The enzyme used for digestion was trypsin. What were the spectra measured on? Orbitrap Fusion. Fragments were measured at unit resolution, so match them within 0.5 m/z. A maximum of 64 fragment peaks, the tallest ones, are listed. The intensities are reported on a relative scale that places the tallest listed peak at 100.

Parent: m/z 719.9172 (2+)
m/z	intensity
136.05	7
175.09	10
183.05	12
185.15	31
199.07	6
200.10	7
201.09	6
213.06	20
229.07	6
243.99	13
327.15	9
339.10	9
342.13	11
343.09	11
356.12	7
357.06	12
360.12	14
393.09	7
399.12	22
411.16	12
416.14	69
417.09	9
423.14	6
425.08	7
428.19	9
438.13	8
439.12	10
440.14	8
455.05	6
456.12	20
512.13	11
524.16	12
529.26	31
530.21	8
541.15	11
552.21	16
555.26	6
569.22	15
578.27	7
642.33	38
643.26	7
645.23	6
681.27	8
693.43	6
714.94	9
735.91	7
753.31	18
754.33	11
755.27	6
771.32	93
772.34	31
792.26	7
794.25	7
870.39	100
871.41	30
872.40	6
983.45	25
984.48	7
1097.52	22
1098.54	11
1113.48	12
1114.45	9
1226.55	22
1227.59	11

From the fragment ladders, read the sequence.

Neutral precursor mass: 1437.820 Da, from m/z 719.9172 at charge 2+.

Series: y; read from: C-terminus; start: water plus a proton (19.018):
y1 175.09: +156.07 = R
y? 416.14: +241.05 = a gap that could be K/Q + L/I
y? 529.26: +113.12 = L/I
y? 642.33: +113.07 = L/I
y? 771.32: +128.99 = E
y? 870.39: +99.07 = V
y? 983.45: +113.06 = L/I
y? 1097.52: +114.07 = N
y? 1226.55: +129.03 = E
Last y -> MH+ (whole peptide): 212.28 = a gap that could be D + P, or L/I + V

b ladder from the N-terminus, baseline proton = 1.007:
b2 213.06: +212.05 = a gap that could be D + P, or L/I + V
b3 342.13: +129.07 = E
b4 456.12: +113.99 = N
b5 569.22: +113.10 = L/I

Together the steps give [gap 212.05]ENLVELL[gap 241.05]R, with each open stretch written as its mass. L stands for leucine or isoleucine, which have the same mass.

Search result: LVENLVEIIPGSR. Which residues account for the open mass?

LV accounts for the 212.05 gap (calc. 212.152).
PGS accounts for the 241.05 gap (calc. 241.106).
Peptide mass: 1437.819 Da (calculated).

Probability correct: 0.99
Identified fragments: [(175.09, "y1"), (416.14, "y4"), (529.26, "y5"), (642.33, "y6"), (771.32, "y7"), (870.39, "y8"), (983.45, "y9"), (1097.52, "y10"), (1226.55, "y11"), (213.06, "b2"), (342.13, "b3"), (456.12, "b4"), (569.22, "b5"), (243.99, "y2-H2O"), (399.12, "y4-NH3"), (512.13, "y5-NH3"), (753.31, "y7-H2O"), (438.13, "b4-H2O"), (439.12, "b4-NH3"), (552.21, "b5-NH3"), (185.15, "a2"), (428.19, "a4"), (541.15, "a5"), (417.09, "y4 13C"), (530.21, "y5 13C"), (643.26, "y6 13C"), (772.34, "y7 13C"), (871.41, "y8 13C"), (984.48, "y9 13C"), (1098.54, "y10 13C"), (1227.59, "y11 13C")]